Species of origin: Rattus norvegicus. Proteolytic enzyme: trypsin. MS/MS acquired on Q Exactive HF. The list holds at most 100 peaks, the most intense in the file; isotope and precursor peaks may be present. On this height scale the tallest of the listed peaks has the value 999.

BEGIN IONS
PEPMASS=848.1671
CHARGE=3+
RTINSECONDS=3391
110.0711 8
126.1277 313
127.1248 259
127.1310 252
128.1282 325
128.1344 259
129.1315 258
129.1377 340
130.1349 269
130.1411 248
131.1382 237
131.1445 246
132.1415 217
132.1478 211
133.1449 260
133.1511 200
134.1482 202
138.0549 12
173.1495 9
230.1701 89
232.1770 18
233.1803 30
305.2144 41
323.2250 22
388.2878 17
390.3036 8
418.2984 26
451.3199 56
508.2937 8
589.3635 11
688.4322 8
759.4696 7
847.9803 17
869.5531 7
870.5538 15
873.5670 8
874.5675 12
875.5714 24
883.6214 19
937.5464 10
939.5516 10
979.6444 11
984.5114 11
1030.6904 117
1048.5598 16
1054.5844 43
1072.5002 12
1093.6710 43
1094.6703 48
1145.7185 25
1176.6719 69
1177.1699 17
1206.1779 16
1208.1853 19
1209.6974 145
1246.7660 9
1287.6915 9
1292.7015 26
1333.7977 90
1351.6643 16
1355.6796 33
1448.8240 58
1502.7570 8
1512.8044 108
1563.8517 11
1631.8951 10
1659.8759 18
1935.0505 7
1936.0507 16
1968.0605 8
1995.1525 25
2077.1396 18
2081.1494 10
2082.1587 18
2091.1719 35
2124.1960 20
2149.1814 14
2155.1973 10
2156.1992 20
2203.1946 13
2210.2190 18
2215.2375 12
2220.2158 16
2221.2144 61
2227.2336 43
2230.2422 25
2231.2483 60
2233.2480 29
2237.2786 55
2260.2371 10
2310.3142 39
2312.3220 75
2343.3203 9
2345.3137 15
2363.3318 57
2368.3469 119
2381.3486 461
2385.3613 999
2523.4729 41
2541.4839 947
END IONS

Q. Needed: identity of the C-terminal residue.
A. Lysine (K)

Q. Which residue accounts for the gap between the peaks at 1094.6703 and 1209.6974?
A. For a gap of 115.0271, the match is aspartate (D), with residue mass 115.0269.

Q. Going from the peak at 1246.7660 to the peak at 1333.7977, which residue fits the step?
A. Spacing 87.0317 -> serine (S), residue mass 87.0320.

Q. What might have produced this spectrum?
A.
  [+304.2071]-LEK[+304.2071]DDSTDFK[+304.2071]K[+304.2071], 99%

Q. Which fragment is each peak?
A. [(126.1277, "tag reporter"), (127.1248, "tag reporter"), (127.1310, "tag reporter"), (128.1282, "tag reporter"), (128.1344, "tag reporter"), (129.1315, "tag reporter"), (129.1377, "tag reporter"), (130.1349, "tag reporter"), (130.1411, "tag reporter"), (131.1382, "tag reporter"), (131.1445, "tag reporter"), (132.1415, "tag reporter"), (132.1478, "tag reporter"), (133.1449, "tag reporter"), (133.1511, "tag reporter"), (134.1482, "tag reporter"), (305.2144, "intact tag"), (390.3036, "a1"), (418.2984, "b1"), (451.3199, "y1"), (883.6214, "y2"), (979.6444, "b3"), (1030.6904, "y3"), (1054.5844, "y10-17^2"), (1094.6703, "b4"), (1145.7185, "y4"), (1209.6974, "b5"), (1246.7660, "y5"), (1333.7977, "y6"), (1448.8240, "y7"), (1512.8044, "b8"), (1563.8517, "y8"), (1659.8759, "b9")]

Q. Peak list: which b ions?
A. b1, b3, b4, b5, b8 and b9.

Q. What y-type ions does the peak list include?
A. y1, y2, y3, y4, y5, y6, y7 and y8.

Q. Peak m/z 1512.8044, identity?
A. The ion b8 accounts for m/z 1512.8044: the first 8 residues (LEKDDSTD), charge 1+.